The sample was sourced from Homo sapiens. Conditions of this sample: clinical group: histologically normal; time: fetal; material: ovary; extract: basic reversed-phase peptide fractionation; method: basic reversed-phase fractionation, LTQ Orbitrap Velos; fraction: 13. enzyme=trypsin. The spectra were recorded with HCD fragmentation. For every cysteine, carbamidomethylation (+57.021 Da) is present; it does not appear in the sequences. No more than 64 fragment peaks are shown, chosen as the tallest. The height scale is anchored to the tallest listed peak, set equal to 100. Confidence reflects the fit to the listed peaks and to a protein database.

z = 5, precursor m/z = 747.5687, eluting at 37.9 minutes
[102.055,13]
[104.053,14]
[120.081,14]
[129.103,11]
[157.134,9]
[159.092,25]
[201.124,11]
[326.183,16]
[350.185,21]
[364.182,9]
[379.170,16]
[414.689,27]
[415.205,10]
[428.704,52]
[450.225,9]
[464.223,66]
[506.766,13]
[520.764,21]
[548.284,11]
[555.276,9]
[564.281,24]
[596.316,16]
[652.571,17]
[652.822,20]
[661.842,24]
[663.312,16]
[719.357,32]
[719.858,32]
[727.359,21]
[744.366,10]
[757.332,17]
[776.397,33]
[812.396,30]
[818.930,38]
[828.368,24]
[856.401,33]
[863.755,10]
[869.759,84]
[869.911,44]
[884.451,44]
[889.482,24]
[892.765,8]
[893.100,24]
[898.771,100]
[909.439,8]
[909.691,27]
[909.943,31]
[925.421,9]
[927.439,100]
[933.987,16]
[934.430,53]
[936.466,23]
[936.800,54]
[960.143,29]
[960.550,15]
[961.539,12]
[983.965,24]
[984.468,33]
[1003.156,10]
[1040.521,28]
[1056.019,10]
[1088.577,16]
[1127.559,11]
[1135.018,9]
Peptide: VPRENMEAISPLKNGMVEDWDSFQAILDHTYK
How sure: 99%
Chemical formula: C165H253N43O52S2
Monoisotopic mass: 3732.7916 Da
Error: +4.1 ppm
Bond coverage: 19 of 31
Source protein: Actin-like protein 6A (ACTL6A, O96019)
Fragment assignments: imm E = 102.055, imm M = 104.053, imm F = 120.081, y1-H2O = 129.103, imm W = 159.092, int(IS) = 201.124, b6²⁺ = 364.182, b7²⁺ = 428.704, b8²⁺ = 464.223, b9²⁺ = 520.764, y4 = 548.284, b10-H2O²⁺ = 555.276, b10²⁺ = 564.281, b5 = 596.316, y11²⁺ = 661.842, y5 = 663.312, y12²⁺ = 719.357, y12²⁺ M+1 = 719.858, b6 = 727.359, int(PRENME) = 757.332, y6 = 776.397, y13²⁺ = 812.396, b15²⁺ = 818.930, b7 = 856.401, y22³⁺ = 869.759, y14²⁺ = 869.911, b16²⁺ = 884.451, y7 = 889.482, y23³⁺ = 898.771, b8 = 927.439, b17²⁺ = 933.987, y15²⁺ = 934.430, y24³⁺ = 936.466, y24³⁺ M+1 = 936.800, y25³⁺ = 960.143, y16²⁺ = 983.965, y16²⁺ M+1 = 984.468, y26³⁺ = 1003.156, b9 = 1040.521, b19²⁺ = 1056.019, y9 = 1088.577, b10 = 1127.559, y19²⁺ = 1135.018